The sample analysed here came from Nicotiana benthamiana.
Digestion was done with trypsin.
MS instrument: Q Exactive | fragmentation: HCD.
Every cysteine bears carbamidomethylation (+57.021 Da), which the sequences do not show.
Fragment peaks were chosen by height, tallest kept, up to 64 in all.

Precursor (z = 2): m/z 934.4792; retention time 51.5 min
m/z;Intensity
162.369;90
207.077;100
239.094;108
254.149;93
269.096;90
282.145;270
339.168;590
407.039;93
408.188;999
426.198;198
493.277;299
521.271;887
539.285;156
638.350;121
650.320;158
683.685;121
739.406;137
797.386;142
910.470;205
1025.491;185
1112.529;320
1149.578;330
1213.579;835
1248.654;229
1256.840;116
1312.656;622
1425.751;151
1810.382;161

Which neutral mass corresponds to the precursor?
It comes to 1866.944 Da, via (m/z − 1.00728) × 2.

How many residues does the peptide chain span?
Residues: 17.

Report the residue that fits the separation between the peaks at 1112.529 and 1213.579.
A difference of 101.050 is observed; it matches threonine (T), residue mass 101.048.

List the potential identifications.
{"QGIGSIVTSDLFNEM(ox)LK": "99%"}

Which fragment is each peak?
650.320 y5; 797.386 y6 +F; 910.470 y7 +L; 1025.491 y8 +D; 1112.529 y9 +S; 1213.579 y10 +T; 1312.656 y11 +V; 1425.751 y12 +I; 1149.578 y10-CH4SO; 1248.654 y11-CH4SO; 282.145 b3-NH3; 339.168 b4-NH3; 426.198 b5-NH3; 539.285 b6-NH3; 638.350 b7-NH3; 739.406 b8-NH3

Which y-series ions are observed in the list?
y5, y6, y7, y8, y9, y10, y11 and y12.

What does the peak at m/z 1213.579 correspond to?
It is y10 at m/z 1213.579: the last 10 residues (TSDLFNEMLK), charge 1+.

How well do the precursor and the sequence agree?
The error is +2.2 ppm relative to the theoretical m/z of 934.4771.

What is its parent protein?
Acidic endochitinase Q (P17514, Nicotiana tabacum), residues 25 to 41.